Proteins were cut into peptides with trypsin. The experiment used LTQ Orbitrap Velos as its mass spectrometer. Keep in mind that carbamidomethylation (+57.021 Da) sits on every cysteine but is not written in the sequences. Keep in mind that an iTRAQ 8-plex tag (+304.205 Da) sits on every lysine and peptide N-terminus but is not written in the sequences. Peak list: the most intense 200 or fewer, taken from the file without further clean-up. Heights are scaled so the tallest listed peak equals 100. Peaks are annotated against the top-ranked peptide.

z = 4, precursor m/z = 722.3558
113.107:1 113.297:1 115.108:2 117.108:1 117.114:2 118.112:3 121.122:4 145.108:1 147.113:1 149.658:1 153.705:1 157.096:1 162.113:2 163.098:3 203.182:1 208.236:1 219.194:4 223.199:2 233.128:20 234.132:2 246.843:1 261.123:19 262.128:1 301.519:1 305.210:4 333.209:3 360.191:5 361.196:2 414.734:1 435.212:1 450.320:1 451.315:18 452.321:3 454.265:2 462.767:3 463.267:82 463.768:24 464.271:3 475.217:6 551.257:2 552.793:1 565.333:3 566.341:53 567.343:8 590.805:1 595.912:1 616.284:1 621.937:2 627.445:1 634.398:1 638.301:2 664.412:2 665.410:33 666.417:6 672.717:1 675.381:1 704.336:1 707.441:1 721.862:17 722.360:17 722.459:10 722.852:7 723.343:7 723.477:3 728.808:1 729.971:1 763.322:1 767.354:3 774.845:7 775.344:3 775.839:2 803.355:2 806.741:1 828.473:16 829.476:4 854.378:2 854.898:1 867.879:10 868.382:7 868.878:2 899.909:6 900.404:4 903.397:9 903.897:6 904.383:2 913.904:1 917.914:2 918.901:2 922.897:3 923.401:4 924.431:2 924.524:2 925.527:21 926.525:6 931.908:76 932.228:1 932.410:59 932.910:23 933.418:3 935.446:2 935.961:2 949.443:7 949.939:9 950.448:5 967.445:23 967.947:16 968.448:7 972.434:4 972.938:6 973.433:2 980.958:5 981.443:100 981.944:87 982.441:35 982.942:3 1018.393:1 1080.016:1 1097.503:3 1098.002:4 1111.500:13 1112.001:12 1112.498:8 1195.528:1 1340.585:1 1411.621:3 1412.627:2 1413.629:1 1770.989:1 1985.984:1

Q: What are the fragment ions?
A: 451.315: y1 +K, 566.341: y2 +D, 665.410: y3 +V, 333.209: y3++, 828.473: y4 +Y, 414.734: y4++, 925.527: y5 +P, 463.267: y5++, 638.301: b3 +GM[Oxidation]E, 767.354: b4 +E, 1340.585: b10, 1411.621: b11 +A, 774.845: b12++ +H, 803.355: b13++ +G, 867.879: b14++ +E, 903.397: b15++ +A, 931.908: b16++ +G, 981.443: b17++ +V, 1111.500: b19++ +PY, 454.265: y5-H2O++, 922.897: b16-H2O++, 923.401: b16-NH3++, 972.434: b17-H2O++, 972.938: b17-NH3++, 157.096: int GV, 233.128: int PY-CO, 261.123: int PY, 360.191: int VPY, 475.217: int PYVD, 305.210: intact tag, 113.107: reporter ion, 115.108: reporter ion, 117.108: reporter ion, 117.114: reporter ion, 118.112: reporter ion, 121.122: reporter ion, 234.132: int PY-CO M+1, 262.128: int PY M+1, 361.196: int VPY M+1, 452.321: y1 M+1, 463.768: y5++ M+1, 464.271: y5++ M+2, 567.343: y2 M+1, 666.417: y3 M+1, 775.344: b12++ M+1, 775.839: b12++ M+2, 829.476: y4 M+1, 868.382: b14++ M+1, 868.878: b14++ M+2, 903.897: b15++ M+1, 926.525: y5 M+1, 932.410: b16++ M+1, 932.910: b16++ M+2, 933.418: b16++ M+3, 973.433: b17-NH3++ M+1, 981.944: b17++ M+1, 982.441: b17++ M+2, 982.942: b17++ M+3, 1112.001: b19++ M+1, 1112.498: b19++ M+2, 1412.627: b11 M+1, 1413.629: b11 M+2

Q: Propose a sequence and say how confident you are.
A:
1. GM[Oxidation]EETEGTNAAHGEAGVPYVDK (confident)

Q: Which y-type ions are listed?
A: y1, y2, y3, y4 and y5.

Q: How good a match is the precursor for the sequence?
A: Calculation gives m/z 722.3563, hence an error of -0.8 ppm.

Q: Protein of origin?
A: Transketolase (PTTT1_LOCUS46362, A0A8J9SVE5), residues 269 to 290.

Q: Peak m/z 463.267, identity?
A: Peak at m/z 463.267, assigned y5++: the last 5 residues (PYVDK), charge 2+.